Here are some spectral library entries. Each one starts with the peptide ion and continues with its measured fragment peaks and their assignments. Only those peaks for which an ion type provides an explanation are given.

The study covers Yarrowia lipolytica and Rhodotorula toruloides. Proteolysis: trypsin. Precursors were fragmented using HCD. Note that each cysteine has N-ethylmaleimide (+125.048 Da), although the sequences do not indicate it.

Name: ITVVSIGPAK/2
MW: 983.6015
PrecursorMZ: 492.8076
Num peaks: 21
129.102 2 y1-H2O
147.113 3 y1
171.149 8 internal VV-CO
187.144 41 a2
197.128 18 b2-H2O
199.144 3 internal VV
201.123 5 y2-NH3
215.139 31 b2
296.197 22 b3-H2O
297.192 2 y3-H2O
314.208 4 b3
315.203 11 y3
372.224 28 y4
385.742 3 y8^2
436.264 2 y9^2
483.805 5 prec-H2O^2
485.309 12 y5
572.340 50 y6
671.409 66 y7
770.476 100 y8
871.523 56 y9
Assignment confidence: 0.99

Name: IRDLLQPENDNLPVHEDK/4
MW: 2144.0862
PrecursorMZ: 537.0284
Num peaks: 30
199.107 6 internal PE-CO
227.102 9 internal PE
262.139 5 y2
306.197 6 b5^2
362.685 5 y6^2
370.226 8 b6^2
385.219 6 b3
391.182 4 y3
456.172 6 internal PEND
469.556 31 y12^3
498.303 40 b4
528.241 12 y4
570.216 6 internal PENDN
583.392 7 a5
590.783 10 y10^2
611.387 60 b5
646.300 4 y11-H2O^2
655.305 8 y11^2
683.298 6 internal PENDNL
694.824 6 y12-H2O^2
695.319 9 y12-NH3^2
703.830 100 y12^2
711.450 3 a6
724.361 39 y6
739.445 30 b6
759.347 10 y13-NH3^2
837.444 5 y7
951.489 5 y8
1066.512 4 y9
1180.554 9 y10
Assignment confidence: 0.99